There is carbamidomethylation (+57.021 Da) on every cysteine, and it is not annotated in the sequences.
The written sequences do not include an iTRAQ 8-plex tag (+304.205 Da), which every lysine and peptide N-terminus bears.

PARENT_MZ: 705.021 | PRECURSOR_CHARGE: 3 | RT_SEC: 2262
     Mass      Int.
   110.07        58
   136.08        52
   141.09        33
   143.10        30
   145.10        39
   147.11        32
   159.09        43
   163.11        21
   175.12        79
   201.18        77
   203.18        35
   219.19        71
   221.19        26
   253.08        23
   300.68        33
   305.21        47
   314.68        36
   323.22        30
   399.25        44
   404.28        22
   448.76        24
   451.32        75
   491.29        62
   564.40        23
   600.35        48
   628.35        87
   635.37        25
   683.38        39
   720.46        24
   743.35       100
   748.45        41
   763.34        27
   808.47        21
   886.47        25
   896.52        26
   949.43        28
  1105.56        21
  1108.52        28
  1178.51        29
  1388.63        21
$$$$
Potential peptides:
- WHPPLNDSVCEVAER	confident, 99%
Elemental formula: C85[13C]7H141N26[15N]O28S; Backbone bonds with an ion: 7 of 14; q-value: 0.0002; From protein: C-type lectin (C7M84_010808, A0A423T3D3); Observed mass: 2112.041 Da; Stretches of unproven order: P4-L5, N6-D7, S8-V9, C10-E14
Matched peaks: y1+ (175.12) | y6+ (763.34) | y8+ (949.43) | y10+ (1178.51) | y12+ (1388.63) | y13++ (743.35) | b1+ (491.29) | b2+ (628.35) | b2++ (314.68) | a2+ (600.35) | imm(H) (110.07) | imm(W) (159.09) | cleaved tag (305.21)

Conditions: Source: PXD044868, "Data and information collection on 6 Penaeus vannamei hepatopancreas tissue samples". The biological material was derived from Penaeus vannamei. The sample: material: hepatopancreas; treatment: white spot syndrome virus infection; time: 12 h post infection. Enzyme: trypsin. Instrument = Q Exactive HF.